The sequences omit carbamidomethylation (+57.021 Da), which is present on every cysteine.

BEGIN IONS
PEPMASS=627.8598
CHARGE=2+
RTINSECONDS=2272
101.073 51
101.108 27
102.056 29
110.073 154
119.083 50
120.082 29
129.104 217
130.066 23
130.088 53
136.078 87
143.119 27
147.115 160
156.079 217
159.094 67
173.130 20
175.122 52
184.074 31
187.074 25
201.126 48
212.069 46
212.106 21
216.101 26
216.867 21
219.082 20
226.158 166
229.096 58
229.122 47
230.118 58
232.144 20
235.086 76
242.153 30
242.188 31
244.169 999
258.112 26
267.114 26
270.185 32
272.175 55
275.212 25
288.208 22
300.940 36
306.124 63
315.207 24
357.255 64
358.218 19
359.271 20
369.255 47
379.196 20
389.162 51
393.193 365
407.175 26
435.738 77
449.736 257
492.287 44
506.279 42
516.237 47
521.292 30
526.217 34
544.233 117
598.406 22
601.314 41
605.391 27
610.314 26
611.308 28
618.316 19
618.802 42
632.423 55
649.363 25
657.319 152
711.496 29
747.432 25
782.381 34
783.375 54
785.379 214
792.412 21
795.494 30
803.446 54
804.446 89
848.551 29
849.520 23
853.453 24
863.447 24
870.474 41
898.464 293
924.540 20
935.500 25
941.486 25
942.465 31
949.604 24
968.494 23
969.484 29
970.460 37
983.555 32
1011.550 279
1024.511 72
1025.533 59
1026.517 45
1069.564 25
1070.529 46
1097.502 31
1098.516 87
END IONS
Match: HN[-17.0265]ATHIQIIPK
Probability: 0.70
Neutral mass: 1253.705 Da
Marked peaks: 147.115 y1+ +K | 244.169 y2+ +P | 357.255 y3+ +I | 598.406 y5+ +QI | 848.551 y7+ +HI | 949.604 y8+ +T | 235.086 b2+ +HN[-17.0265] | 306.124 b3+ +A | 407.175 b4+ +T | 544.233 b5+ +H | 657.319 b6+ +I | 785.379 b7+ +Q | 393.193 b7++ | 898.464 b8+ +I | 449.736 b8++ | 1011.550 b9+ +I | 506.279 b9++ | 129.104 y1-H2O+ | 130.088 y1-NH3+ | 226.158 y2-H2O+ | 389.162 b4-H2O+ | 526.217 b5-H2O+ | 516.237 a5+ | 870.474 a8+ | 983.555 a9+ | 242.153 int. IQ | 101.073 imm Q | 101.108 imm K | 110.073 imm H

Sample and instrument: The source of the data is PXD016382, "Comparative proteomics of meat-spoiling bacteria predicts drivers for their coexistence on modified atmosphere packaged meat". Conditions of this sample: material: bacterial cells; medium: meat simulation medium; time: exponential growth phase. Digestion enzyme: trypsin. The spectra come from Q Exactive HF-X, and fragmentation was by HCD.